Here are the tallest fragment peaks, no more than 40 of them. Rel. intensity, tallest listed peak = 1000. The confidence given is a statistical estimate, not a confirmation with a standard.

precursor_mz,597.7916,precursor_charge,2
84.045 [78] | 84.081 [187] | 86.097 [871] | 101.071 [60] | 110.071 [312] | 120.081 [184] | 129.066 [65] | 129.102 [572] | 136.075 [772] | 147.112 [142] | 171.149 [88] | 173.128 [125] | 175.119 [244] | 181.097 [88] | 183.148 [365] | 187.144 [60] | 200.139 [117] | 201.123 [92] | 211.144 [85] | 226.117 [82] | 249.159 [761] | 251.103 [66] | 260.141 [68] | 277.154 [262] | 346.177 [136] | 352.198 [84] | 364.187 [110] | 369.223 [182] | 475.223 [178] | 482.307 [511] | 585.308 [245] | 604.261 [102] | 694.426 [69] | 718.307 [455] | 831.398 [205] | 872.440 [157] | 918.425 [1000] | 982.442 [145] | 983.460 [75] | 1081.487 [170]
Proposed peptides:
  IYSINEGNER, probability 99%
Mods: none; Molecular formula: C50H79N15O19; Calculated mass: 1193.5677 Da; Error: +0.8 ppm; Share of listed intensity explained: 59%; Protein: Fructose-1,6-bisphosphatase isozyme 2 (100114529, A0A7M7IPB6); Observed mass: 1193.569 Da; Order not fixed by the main ion series: G7-E9
Annotated peaks:
84.045 [78] (imm. E-H2O) | 84.081 [187] (?) | 86.097 [871] (imm. L/I) | 101.071 [60] (?) | 110.071 [312] (?) | 120.081 [184] (?) | 129.066 [65] (?) | 129.102 [572] (?) | 136.075 [772] (imm. Y) | 147.112 [142] (?) | 171.149 [88] (?) | 173.128 [125] (internal SI-CO) | 175.119 [244] (y1+) | 181.097 [88] (?) | 183.148 [365] (?) | 187.144 [60] (?) | 200.139 [117] (?) | 201.123 [92] (internal SI) | 211.144 [85] (?) | 226.117 [82] (?) | 249.159 [761] (a2+) | 251.103 [66] (internal YS) | 260.141 [68] (?) | 277.154 [262] (b2+) | 346.177 [136] (b3-H2O+) | 352.198 [84] (?) | 364.187 [110] (b3+) | 369.223 [182] (?) | 475.223 [178] (y4+) | 482.307 [511] (?) | 585.308 [245] (?) | 604.261 [102] (y5+) | 694.426 [69] (?) | 718.307 [455] (y6+) | 831.398 [205] (y7+) | 872.440 [157] (?) | 918.425 [1000] (y8+) | 982.442 [145] (?) | 983.460 [75] (?) | 1081.487 [170] (y9+)

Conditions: Sample origin: Nasonia vitripennis. Protease for the digest: trypsin. Spectra were acquired on Q Exactive HF.